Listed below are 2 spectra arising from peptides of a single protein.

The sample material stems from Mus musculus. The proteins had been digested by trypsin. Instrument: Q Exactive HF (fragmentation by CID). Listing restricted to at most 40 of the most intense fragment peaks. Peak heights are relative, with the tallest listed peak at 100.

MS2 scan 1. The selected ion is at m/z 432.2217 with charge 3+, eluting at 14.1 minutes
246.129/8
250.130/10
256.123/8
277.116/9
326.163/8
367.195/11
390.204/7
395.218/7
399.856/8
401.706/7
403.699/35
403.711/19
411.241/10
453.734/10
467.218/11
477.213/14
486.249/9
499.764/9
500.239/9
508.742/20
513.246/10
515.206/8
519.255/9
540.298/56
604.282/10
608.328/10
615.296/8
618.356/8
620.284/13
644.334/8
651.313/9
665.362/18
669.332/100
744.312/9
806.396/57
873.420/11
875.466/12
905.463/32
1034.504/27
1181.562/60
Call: LFEVHEEHVR
Probability: 99%
Assigned peaks:
| m/z | ion |
|---|---|
| 326.163 | y5-H2O++ |
| 390.204 | b3+ |
| 403.699 | y6++ |
| 411.241 | y3+ |
| 508.742 | y8-H2O++ |
| 513.246 | int. FEVH |
| 540.298 | y4+ |
| 608.328 | b5-H2O+ |
| 651.313 | y5-H2O+ |
| 669.332 | y5+ |
| 806.396 | y6+ |
| 905.463 | y7+ |
| 1034.504 | y8+ |
| 1181.562 | y9+ |

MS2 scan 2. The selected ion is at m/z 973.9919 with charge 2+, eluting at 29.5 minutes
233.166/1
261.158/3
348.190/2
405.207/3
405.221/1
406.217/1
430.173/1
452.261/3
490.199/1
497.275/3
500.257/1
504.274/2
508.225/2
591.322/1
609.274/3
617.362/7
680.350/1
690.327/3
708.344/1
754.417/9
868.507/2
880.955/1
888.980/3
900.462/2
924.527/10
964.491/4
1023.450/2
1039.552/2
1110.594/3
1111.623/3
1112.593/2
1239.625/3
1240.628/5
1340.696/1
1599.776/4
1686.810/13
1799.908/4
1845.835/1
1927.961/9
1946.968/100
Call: FLSC(+57.02)TVEADGIHLVTER
Probability: 99%
Assigned peaks:
| m/z | ion |
|---|---|
| 233.166 | a2+ |
| 261.158 | b2+ |
| 348.190 | b3+ |
| 405.207 | y3+ |
| 490.199 | int. C(+57.02)TVE |
| 504.274 | y4+ |
| 508.225 | b4+ |
| 609.274 | b5+ |
| 617.362 | y5+ |
| 690.327 | b6-H2O+ |
| 708.344 | b6+ |
| 754.417 | y6+ |
| 900.462 | y16++ |
| 924.527 | y8+ |
| 1023.450 | b9+ |
| 1039.552 | y9+ |
| 1110.594 | y10+ |
| 1239.625 | y11+ |
| 1240.628 | y11+ 13C |
| 1599.776 | y14+ |
| 1686.810 | y15+ |
| 1799.908 | y16+ |
| 1946.968 | precursor+ |

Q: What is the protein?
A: Protein-associating with the carboxyl-terminal domain of ezrin (Scyl3, Q9DBQ7).

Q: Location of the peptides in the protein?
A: FLSCTVEADGIHLVTER (68-84), LFEVHEEHVR (345-354).

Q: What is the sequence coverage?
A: 27 of 735 residues; coverage 4%.